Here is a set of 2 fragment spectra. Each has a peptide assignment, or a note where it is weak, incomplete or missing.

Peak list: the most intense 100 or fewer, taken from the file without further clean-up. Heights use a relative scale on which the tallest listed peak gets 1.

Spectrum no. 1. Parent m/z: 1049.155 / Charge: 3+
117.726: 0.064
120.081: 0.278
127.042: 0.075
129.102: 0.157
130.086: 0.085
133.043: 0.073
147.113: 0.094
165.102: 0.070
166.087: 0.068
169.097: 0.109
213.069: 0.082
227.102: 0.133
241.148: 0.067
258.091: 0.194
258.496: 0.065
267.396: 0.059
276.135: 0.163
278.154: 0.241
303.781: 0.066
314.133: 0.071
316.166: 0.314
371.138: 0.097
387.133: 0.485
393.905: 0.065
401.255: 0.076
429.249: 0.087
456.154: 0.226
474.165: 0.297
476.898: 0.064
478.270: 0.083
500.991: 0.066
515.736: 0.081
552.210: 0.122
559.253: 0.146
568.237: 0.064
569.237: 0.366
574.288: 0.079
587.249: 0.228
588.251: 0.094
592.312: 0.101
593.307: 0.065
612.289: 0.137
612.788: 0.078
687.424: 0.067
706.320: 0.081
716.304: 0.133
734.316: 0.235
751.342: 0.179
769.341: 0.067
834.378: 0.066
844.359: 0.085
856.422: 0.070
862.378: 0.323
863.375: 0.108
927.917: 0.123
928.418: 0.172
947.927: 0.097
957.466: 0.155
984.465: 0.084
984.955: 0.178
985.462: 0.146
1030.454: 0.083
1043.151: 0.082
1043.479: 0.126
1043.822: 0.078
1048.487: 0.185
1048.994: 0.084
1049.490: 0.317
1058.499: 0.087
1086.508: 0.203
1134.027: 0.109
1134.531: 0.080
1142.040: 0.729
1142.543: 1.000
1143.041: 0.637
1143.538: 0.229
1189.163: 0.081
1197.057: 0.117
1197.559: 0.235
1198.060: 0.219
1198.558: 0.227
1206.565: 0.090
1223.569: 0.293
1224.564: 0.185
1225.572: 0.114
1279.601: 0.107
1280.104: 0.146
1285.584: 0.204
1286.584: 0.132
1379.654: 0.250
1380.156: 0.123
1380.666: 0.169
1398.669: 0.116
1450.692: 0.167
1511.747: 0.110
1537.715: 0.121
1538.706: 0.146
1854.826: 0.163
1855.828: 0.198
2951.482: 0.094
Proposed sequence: C(cam)PEAMLQPSFLGMESAGLHETTYNSIMK at M+3
How sure: outside chance
Alternatives: C(cam)PEAMLQPSFLGMESAGIHETTYNSIMK at M+3 (outside chance); C(cam)PEALM(ox)QPSFLGMEAAGIHETTYNSIMK at M+3 (outside chance)
Fragment annotation (best match): [(147.113, "y(1)"), (278.154, "y(2)"), (478.270, "y(4)"), (592.312, "y(5)"), (856.422, "y(7)"), (957.466, "y(8)"), (1086.508, "y(9)"), (1223.569, "y(10)"), (612.289, "y(10)++"), (258.091, "b(2)"), (387.133, "b(3)"), (129.102, "y(1)-H2O"), (130.086, "y(1)-NH3"), (133.043, "a(1)"), (316.166, "internal AML"), (120.081, "imm. F"), (612.788, "y(10)++ isotope"), (1224.564, "y(10) isotope"), (1225.572, "y(10) 2nd isotope")]

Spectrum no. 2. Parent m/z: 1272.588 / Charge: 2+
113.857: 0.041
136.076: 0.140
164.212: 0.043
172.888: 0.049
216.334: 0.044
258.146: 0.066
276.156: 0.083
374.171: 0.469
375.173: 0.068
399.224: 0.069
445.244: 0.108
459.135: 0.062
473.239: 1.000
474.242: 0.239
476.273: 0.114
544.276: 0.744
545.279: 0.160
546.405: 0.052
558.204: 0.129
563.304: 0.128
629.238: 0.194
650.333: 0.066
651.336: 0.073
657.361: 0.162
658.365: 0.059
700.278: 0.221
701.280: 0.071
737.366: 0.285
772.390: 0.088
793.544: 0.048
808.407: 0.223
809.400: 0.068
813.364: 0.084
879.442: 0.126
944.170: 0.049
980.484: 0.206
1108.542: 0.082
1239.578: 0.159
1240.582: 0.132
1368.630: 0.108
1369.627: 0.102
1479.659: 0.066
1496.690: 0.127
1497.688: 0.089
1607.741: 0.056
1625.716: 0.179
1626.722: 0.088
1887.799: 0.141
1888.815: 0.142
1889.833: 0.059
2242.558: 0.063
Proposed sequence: LN(-nh3)YVALDFEQEMQTAASSSSLEK
How sure: favoured
Alternatives: none found
Fragment annotation: [(276.156, "y(2)"), (476.273, "y(4)"), (563.304, "y(5)"), (650.333, "y(6)"), (737.366, "y(7)"), (808.407, "y(8)"), (879.442, "y(9)"), (980.484, "y(10)"), (1108.542, "y(11)"), (1239.578, "y(12)"), (1368.630, "y(13)"), (1496.690, "y(14)"), (1625.716, "y(15)"), (813.364, "y(15)++"), (1887.799, "y(17)"), (374.171, "b(3)"), (473.239, "b(4)"), (544.276, "b(5)"), (657.361, "b(6)"), (772.390, "b(7)"), (258.146, "y(2)-H2O"), (1479.659, "y(14)-NH3"), (1607.741, "y(15)-H2O"), (445.244, "a(4)"), (399.224, "internal VALD"), (136.076, "imm. Y"), (375.173, "b(3) isotope"), (474.242, "b(4) isotope"), (545.279, "b(5) isotope"), (658.365, "b(6) isotope"), (1240.582, "y(12) isotope"), (1369.627, "y(13) isotope"), (1497.688, "y(14) isotope"), (1626.722, "y(15) isotope"), (1888.815, "y(17) isotope"), (1889.833, "y(17) 2nd isotope")]

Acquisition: The proteins were cleaved with trypsin. For these measurements the instrument was Q Exactive HF.